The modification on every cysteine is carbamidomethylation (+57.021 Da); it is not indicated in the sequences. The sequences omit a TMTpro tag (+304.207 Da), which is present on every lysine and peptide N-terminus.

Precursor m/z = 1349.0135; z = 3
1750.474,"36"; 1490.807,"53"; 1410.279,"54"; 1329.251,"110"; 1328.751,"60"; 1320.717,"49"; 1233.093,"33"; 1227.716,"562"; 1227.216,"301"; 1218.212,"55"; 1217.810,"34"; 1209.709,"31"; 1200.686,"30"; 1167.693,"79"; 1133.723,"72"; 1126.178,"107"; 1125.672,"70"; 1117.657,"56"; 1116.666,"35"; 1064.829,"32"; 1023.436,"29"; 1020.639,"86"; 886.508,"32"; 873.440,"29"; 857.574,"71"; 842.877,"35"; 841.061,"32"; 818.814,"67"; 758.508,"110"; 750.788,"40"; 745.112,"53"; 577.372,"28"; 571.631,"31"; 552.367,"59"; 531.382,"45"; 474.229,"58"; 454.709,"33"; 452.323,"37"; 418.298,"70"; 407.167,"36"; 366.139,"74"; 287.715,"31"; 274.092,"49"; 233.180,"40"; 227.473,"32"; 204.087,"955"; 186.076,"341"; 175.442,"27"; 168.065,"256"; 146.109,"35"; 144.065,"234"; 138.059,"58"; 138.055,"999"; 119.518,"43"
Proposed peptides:
1. LLQVVYLHSNNITK plus an N-glycan near 1794 Da; its composition is open, taking the precursor as the M+1 isotope peak, 90%
Precursor neutral mass: 4044.019 Da
Fragment assignments:
138.055 HexNAc fragment
204.087 HexNAc
1227.716 Y1++ iso1
186.076 HexNAc-H2O
1227.216 Y1++
168.065 HexNAc-2H2O
144.065 HexNAc fragment
1329.251 Y2++ iso1
758.508 b4+
1126.178 Y0++ iso1
1020.639 b6+
366.139 HexHexNAc
1133.723 b7+
857.574 b5+
1125.672 Y0++
418.298 b1+
1328.751 Y2++
552.367 y2+
1490.807 Y4++
531.382 b2+
750.788 Y0+++

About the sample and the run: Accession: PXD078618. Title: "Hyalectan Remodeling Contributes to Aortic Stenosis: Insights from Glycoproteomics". Source organism: Homo sapiens. Sample conditions: material: aortic valve leaflet; extract: guanidine HCl extract, glycopeptide enriched (HILIC-Z); multiplexed groups: control valve, noncalcified and calcified regions of diseased valve, pooled reference. Digestion: trypsin. The spectra come from Orbitrap Ascend, and fragmentation was by HCD.